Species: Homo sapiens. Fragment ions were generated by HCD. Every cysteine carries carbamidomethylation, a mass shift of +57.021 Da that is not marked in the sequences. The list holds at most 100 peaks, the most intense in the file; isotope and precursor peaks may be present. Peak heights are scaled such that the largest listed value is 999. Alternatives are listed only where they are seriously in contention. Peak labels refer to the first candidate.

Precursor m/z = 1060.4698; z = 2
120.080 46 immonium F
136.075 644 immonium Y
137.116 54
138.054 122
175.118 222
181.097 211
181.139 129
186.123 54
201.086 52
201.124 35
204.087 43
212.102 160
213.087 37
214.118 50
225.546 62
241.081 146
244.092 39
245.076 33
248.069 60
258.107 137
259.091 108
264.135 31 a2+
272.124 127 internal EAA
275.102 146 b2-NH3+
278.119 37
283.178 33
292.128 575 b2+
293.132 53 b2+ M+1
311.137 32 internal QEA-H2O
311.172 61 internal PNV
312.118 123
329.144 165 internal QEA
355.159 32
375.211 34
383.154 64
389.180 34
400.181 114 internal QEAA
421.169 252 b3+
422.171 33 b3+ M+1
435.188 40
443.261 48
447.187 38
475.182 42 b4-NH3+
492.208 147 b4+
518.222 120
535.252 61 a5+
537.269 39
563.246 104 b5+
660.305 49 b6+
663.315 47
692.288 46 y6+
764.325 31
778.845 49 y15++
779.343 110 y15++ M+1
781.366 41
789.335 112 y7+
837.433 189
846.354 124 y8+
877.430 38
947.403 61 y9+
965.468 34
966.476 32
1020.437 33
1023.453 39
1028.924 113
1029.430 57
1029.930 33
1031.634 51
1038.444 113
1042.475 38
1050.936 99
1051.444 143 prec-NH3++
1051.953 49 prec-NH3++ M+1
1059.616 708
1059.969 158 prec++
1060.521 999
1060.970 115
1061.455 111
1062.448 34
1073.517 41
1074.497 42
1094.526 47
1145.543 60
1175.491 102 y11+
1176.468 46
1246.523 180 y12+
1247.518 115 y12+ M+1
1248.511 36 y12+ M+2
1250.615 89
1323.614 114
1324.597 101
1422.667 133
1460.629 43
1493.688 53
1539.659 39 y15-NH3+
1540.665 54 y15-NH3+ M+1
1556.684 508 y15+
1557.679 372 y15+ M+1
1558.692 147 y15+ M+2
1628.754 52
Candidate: YQEAAPNVANNTGPHAASCF at M+1, probability 0.90
Molecular formula: C90H131N27O31S; Calculated monoisotopic mass: 2117.9225 Da; Matched intensity: 45%; Cleavages seen: 11 of 19; From protein: Catenin delta-1 (CTNND1, O60716); Residues: 600-619; Protein's organism: Homo sapiens; Neutral mass: 2118.925 Da (M+1 peak); Order taken from the database: Y1-Q2, N7-V8, H15-F20